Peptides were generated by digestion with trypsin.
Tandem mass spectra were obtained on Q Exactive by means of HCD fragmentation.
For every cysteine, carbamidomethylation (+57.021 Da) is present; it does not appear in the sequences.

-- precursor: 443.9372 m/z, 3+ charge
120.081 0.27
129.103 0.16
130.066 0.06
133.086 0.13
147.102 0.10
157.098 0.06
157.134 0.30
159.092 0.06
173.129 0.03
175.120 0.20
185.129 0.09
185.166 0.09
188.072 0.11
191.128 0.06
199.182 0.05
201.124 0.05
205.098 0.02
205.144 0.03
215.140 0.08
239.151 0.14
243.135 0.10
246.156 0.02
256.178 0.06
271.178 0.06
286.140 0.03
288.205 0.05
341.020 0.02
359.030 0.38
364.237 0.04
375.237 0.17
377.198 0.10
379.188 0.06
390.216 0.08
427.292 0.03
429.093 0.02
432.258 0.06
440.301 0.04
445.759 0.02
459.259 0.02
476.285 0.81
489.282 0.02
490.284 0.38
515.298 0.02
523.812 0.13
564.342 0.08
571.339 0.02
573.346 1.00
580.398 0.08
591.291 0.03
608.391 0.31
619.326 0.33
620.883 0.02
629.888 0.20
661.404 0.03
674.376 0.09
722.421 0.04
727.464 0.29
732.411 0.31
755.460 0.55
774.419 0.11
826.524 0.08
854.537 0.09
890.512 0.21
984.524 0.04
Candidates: {"ALVRPAFVTSLR": "99%"}
Formula: C61H104N18O15
Precursor mass error: -2.3 ppm
Share of listed intensity explained: 60%
Observed mass: 1328.790 Da
Order not shown by the fragments: P5-A6
Fragment assignments: 120.081 [immonium F] | 157.134 [a2] | 173.129 [int VT-CO] | 175.120 [y1] | 185.129 [b2] | 201.124 [int VT] | 256.178 [int VR] | 271.178 [y2-NH3] | 288.205 [y2] | 375.237 [y3] | 440.301 [b4] | 445.759 [y8²⁺] | 459.259 [y4-NH3] | 476.285 [y4] | 515.298 [y9-NH3²⁺] | 523.812 [y9²⁺] | 564.342 [y10-H2O²⁺] | 573.346 [y10²⁺] | 580.398 [a6] | 608.391 [b6] | 620.883 [y11-H2O²⁺] | 629.888 [y11²⁺] | 722.421 [y6] | 727.464 [a7] | 755.460 [b7] | 854.537 [b8] | 890.512 [y8]